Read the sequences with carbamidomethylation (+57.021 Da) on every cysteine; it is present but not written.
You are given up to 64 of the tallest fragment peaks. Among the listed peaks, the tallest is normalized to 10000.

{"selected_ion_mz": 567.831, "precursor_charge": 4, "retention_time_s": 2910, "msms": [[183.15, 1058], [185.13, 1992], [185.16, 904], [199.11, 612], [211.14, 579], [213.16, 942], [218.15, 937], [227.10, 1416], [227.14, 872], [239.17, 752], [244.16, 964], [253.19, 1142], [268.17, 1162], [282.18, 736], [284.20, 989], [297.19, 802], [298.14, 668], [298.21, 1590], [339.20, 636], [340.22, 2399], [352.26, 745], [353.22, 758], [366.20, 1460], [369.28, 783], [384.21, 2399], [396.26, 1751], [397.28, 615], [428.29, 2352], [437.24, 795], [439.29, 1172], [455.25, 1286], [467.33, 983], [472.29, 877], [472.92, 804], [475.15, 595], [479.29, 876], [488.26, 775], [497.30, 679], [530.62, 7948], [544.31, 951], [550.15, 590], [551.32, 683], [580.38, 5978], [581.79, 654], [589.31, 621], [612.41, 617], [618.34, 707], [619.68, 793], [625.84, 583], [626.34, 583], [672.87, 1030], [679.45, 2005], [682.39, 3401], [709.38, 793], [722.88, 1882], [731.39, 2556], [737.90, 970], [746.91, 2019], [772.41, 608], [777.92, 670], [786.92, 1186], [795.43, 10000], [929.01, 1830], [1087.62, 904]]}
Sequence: not identified
Precursor neutral mass: 2267.295 Da

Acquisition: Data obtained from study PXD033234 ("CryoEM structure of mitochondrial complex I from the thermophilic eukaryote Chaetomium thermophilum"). Taxon: Thermochaetoides thermophila. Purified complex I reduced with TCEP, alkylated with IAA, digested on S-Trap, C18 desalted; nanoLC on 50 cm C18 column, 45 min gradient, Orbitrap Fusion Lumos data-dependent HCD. Recorded for this sample: material: purified mitochondrial complex I. Peptides were generated by digestion with trypsin. Acquisition: HCD on Orbitrap Fusion Lumos.